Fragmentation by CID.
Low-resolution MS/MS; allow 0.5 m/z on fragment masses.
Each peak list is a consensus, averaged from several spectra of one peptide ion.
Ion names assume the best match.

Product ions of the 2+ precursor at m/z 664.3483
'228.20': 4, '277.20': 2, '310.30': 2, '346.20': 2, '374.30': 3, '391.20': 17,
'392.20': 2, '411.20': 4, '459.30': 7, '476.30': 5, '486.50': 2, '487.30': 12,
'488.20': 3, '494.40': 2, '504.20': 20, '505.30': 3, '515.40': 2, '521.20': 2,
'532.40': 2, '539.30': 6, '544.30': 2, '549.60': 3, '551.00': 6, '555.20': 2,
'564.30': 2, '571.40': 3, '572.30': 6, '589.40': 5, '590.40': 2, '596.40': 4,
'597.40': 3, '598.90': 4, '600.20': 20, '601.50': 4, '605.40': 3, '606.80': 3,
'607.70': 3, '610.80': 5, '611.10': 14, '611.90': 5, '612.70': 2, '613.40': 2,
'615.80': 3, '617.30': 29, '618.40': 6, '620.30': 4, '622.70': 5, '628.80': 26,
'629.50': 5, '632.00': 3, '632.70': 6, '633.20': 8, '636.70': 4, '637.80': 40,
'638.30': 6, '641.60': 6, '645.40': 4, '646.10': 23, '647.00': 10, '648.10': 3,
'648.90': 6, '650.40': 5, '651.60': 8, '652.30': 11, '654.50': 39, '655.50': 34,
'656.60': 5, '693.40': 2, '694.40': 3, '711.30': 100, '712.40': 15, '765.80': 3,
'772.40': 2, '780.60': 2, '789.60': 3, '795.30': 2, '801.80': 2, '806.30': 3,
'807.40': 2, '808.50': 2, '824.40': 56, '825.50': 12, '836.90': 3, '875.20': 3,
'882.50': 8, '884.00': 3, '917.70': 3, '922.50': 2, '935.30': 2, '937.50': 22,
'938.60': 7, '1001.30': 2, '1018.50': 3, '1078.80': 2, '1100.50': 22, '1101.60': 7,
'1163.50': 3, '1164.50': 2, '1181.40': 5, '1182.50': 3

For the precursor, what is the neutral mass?
It comes to 1326.682 Da, via (m/z − 1.00728) × 2.

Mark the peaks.
228.20 (b(2)), 310.30 (y(2)), 391.20 (b(3)), 392.20 (b(3) 13C), 411.20 (y(3)), 476.30 (a(4)), 487.30 (b(4)-NH3), 488.20 (b(4)-NH3 13C), 504.20 (b(4)), 505.30 (b(4) 13C), 539.30 (y(4)), 589.40 (a(5)), 617.30 (b(5)), 618.40 (b(5) 13C), 654.50 (y(5)), 711.30 (y(6)), 712.40 (y(6) 13C), 772.40 (b(7)-NH3), 824.40 (y(7)), 825.50 (y(7) 13C), 937.50 (y(8)), 938.60 (y(8) 13C), 1018.50 (b(9)), 1100.50 (y(9)), 1101.60 (y(9) 13C), 1163.50 (b(10)-H2O)

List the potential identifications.
LNYLIGDQTYK - 0.99

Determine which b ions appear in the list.
b2, b3, b4, b5 and b9.